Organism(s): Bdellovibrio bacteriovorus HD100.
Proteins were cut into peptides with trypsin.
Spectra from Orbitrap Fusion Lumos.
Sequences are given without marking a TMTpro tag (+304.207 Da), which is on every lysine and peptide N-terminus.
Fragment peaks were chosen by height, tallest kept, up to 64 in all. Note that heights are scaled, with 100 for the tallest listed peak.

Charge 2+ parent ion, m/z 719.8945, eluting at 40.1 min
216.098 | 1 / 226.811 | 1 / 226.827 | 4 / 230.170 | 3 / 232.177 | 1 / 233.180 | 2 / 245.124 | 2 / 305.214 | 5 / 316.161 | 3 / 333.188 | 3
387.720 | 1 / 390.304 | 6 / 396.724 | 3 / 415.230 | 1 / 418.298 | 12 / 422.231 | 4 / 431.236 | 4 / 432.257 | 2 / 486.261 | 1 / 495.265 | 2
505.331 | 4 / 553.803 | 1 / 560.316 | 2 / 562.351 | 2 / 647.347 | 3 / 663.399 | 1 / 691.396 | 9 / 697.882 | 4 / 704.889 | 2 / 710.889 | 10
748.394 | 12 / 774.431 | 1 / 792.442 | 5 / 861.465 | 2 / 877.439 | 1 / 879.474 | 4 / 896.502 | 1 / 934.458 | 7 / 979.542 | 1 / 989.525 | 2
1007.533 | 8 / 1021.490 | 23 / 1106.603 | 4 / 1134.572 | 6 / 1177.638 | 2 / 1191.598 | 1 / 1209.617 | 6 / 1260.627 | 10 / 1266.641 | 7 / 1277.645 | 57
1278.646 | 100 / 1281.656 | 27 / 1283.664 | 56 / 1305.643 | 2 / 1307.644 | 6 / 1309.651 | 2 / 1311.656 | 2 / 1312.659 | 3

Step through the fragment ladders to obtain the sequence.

Precursor m/z 719.8945 at 2+ works out to 1437.774 Da neutral mass.

y-ion ladder, read starting at the C-terminus, from H2O plus a proton (19.018):
y 333.188: +314.170 = an unresolved gap
y 432.257: +99.069 = V
y 560.316: +128.059 = Q
y 647.347: +87.031 = S
y 748.394: +101.047 = T
y 877.439: +129.045 = E
y 934.458: +57.019 = G
y 1021.490: +87.032 = S
Last y ion to whole peptide (MH+): 417.29 = L/I with the terminal +304.21

Starting from a proton (1.007), the b series reads from the N-terminus:
b1 418.298: +417.291 = L/I with the terminal +304.21
b2 505.331: +87.033 = S
b3 562.351: +57.020 = G
b4 691.396: +129.045 = E
b5 792.442: +101.046 = T
b6 879.474: +87.032 = S
b7 1007.533: +128.059 = Q
b8 1106.603: +99.070 = V
b9 1177.638: +71.035 = A
Step from the last b ion to MH+ less water: 243.13 = possibly R + S

Putting the steps together: LSGETSQVA(243.13 Da). This is not a full sequence. L is written for L/I.

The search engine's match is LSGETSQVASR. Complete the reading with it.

243.13: SR, 243.133 by calculation
Whole peptide: calculated 1437.775 Da, measured 1437.774.

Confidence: 0.99
Peak labels: 245.12 -> y_2-NH3; 305.21 -> cleaved tag; 316.16 -> y_3-NH3; 333.19 -> y_3; 390.30 -> a_1; 415.23 -> y_4-NH3; 418.30 -> b_1; 432.26 -> y_4; 505.33 -> b_2; 560.32 -> y_5; 562.35 -> b_3; 647.35 -> y_6; 663.40 -> a_4; 691.40 -> b_4; 710.89 -> precursor-H2O 2+; 748.39 -> y_7; 774.43 -> b_5-H2O; 792.44 -> b_5; 861.47 -> b_6-H2O; 877.44 -> y_8; 879.47 -> b_6; 934.46 -> y_9; 979.54 -> a_7; 989.53 -> b_7-H2O; 1007.53 -> b_7; 1021.49 -> y_10; 1106.60 -> b_8; 1177.64 -> b_9